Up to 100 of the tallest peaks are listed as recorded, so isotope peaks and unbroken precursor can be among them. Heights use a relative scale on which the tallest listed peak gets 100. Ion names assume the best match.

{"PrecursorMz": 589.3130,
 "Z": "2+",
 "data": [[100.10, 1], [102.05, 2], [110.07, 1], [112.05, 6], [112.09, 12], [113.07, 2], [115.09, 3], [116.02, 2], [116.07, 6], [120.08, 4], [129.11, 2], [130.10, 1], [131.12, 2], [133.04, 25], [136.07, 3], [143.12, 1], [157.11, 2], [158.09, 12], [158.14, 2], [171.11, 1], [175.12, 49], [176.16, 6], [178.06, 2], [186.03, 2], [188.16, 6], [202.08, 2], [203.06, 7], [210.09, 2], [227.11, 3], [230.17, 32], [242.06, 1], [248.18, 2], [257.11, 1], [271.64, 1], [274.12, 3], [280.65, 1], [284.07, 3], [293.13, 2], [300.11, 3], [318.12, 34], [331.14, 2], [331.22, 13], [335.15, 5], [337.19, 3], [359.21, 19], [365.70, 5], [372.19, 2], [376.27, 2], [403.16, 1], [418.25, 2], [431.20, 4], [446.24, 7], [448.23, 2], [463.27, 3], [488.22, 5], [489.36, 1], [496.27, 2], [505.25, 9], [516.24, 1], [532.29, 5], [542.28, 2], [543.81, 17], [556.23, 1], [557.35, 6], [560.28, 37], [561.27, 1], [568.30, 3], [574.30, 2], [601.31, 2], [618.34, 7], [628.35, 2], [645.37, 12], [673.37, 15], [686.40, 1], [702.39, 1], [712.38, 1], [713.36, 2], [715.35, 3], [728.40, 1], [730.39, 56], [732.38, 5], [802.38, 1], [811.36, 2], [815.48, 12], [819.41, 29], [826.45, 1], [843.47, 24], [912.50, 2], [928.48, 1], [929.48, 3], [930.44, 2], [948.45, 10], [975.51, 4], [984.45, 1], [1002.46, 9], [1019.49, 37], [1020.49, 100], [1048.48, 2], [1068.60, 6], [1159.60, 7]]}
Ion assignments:
175.12  y1
335.15  y2
448.23  y3
505.25  y4
618.34  y5
732.38  y6
819.41  y7
359.21  b1
446.24  b2
560.28  b3
673.37  b4
730.39  b5
843.47  b6
157.11  y1-18
158.09  y1-17
318.12  y2-17
431.20  y3-17
488.22  y4-17
601.31  y5-17
715.35  y6-17
802.38  y7-17
542.28  b3-18
712.38  b5-18
713.36  b5-17
826.45  b6-17
331.22  a1
418.25  a2
532.29  a3
645.37  a4
702.39  a5
815.48  a6
143.12  IG-28 internal
171.11  IG internal
202.08  SN internal
274.12  LC[+57.0215] internal
331.14  GLC[+57.0215] internal
372.19  SNIG internal
102.05  Imm-E
112.09  Imm-R-17
129.11  Imm-R
133.04  Imm-C(cam)
230.17  cleaved tag
Interpretation: [+229.1629]-ESNIGLC[+57.0215]R (high)
PTMs: a TMT 6/10/11-plex tag on the N-terminus and carbamidomethylation on C7 | Monoisotopic mass: 1176.6124 Da | Precursor mass error: -0.8 ppm | Share of listed intensity explained: 60% | Backbone bonds with an ion: 7 of 7 | From protein: SRCR domain-containing protein (NEMVEDRAFT_v1g124706, A7SND8) | Organism: Nematostella vectensis | Measured neutral mass: 1176.611 Da | Residues the ladder does not order: none

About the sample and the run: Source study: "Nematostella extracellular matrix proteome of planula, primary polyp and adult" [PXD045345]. This sample is of Nematostella vectensis origin. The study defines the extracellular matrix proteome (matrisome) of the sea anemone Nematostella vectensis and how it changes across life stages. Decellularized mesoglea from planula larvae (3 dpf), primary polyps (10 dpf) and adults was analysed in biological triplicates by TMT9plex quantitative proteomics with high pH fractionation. Conditions of this sample: material: decellularized mesoglea (extracellular matrix). Protease: trypsin. Measurements were performed with Q Exactive as the instrument.